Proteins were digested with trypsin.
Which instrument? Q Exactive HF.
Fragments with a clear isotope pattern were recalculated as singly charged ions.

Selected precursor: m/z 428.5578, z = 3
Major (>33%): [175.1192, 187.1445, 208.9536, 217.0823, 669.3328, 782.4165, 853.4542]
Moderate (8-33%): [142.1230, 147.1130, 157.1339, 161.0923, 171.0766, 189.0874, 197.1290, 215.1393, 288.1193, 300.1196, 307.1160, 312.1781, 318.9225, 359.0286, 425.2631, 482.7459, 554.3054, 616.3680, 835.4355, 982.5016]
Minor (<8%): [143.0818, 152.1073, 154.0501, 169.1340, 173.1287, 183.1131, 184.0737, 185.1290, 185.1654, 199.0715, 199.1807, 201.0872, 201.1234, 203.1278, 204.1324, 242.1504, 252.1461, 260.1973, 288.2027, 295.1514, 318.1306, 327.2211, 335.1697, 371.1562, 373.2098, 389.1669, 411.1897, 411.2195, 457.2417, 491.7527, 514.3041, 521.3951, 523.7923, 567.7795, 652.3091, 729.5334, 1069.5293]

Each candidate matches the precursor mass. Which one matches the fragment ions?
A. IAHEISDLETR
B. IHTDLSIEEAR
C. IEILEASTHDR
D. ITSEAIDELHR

D fits best. Matched b and y ion counts: 2 for A, 1 for B, 1 for C and 12 for D.

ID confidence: confident
What each peak is:
157.1339 → int AI-CO
161.0923 → int TS-CO
171.0766 → int TS-H2O
175.1192 → y1
185.1290 → int AI
187.1445 → a2
189.0874 → int TS
197.1290 → b2-H2O
199.0715 → int SE-H2O
201.0872 → int EA
215.1393 → b2
217.0823 → int SE
288.1193 → int SEA
295.1514 → y2-NH3
300.1196 → int TSE-H2O
312.1781 → y2
318.1306 → int TSE
335.1697 → y5 2+
389.1669 → int TSEA
425.2631 → y3
482.7459 → y8-H2O 2+
491.7527 → y8 2+
554.3054 → y4
652.3091 → y5-NH3
669.3328 → y5
782.4165 → y6
835.4355 → y7-H2O
853.4542 → y7
982.5016 → y8
1069.5293 → y9